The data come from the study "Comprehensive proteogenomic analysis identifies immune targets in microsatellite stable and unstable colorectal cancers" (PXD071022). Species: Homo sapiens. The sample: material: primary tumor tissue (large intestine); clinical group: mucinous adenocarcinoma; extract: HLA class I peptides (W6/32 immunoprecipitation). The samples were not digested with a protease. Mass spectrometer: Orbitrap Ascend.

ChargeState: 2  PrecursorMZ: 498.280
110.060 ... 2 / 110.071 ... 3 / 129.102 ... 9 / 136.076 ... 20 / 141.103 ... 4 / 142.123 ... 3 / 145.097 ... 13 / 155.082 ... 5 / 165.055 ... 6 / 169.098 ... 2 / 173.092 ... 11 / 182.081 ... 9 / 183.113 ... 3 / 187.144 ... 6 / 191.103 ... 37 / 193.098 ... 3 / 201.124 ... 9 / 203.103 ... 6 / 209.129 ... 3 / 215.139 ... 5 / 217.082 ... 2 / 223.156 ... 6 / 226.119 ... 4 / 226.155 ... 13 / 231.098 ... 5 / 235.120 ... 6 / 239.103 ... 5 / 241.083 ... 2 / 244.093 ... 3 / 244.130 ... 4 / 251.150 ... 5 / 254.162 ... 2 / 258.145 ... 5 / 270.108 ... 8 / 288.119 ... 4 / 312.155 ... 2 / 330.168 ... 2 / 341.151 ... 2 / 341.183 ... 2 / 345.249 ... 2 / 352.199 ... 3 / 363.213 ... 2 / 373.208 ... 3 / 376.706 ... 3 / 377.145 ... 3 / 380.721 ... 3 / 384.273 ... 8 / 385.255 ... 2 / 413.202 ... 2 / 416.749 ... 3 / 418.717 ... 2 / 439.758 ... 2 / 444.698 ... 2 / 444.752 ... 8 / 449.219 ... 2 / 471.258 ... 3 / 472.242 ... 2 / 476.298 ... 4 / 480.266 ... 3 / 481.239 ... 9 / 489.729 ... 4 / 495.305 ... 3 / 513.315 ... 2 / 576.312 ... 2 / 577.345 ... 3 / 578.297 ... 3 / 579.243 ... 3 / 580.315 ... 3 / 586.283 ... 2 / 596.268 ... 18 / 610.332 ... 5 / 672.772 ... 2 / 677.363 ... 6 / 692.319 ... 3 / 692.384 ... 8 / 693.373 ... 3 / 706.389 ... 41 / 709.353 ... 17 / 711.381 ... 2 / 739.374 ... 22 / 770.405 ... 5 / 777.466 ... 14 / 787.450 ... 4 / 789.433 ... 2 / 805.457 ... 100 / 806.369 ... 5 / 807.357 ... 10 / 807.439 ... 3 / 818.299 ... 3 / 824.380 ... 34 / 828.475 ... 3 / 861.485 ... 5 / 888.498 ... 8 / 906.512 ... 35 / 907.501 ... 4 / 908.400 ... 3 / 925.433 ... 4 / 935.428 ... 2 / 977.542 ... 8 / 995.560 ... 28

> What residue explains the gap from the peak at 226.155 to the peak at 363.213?
The gap comes to 137.058. The residue that fits is histidine (H), residue mass 137.059.

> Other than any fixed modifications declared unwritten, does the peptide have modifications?
No reportable modification.

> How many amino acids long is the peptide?
9 residues.

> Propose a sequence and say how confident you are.
KPHITEVTA
Match probability: 99%

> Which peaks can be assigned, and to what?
{"y2": 191.10, "y7": 770.41, "b2": 226.16, "b3": 363.21, "b4": 476.30, "b5": 577.35, "b6": 706.39, "b7": 805.46, "b8": 906.51, "y2-H2O": 173.09, "b2-NH3": 209.13, "b7-H2O": 787.45, "b8-H2O": 888.50, "b8-H2O++": 444.75, "a7": 777.47, "p": 995.56, "int(TEV-H2O)": 312.16, "int(TEV)": 330.17, "int(HIT)": 352.20, "int(PHITE)": 578.30, "int(PHITEV)": 677.36, "Imm-H": 110.07}
Apparently also in the isolation window: ATDIDKNGY/2 at m/z 498.74, with y1 182.08, y2 239.10, b3 288.12, y4 481.24, y5 596.27, y6 709.35, y7 824.38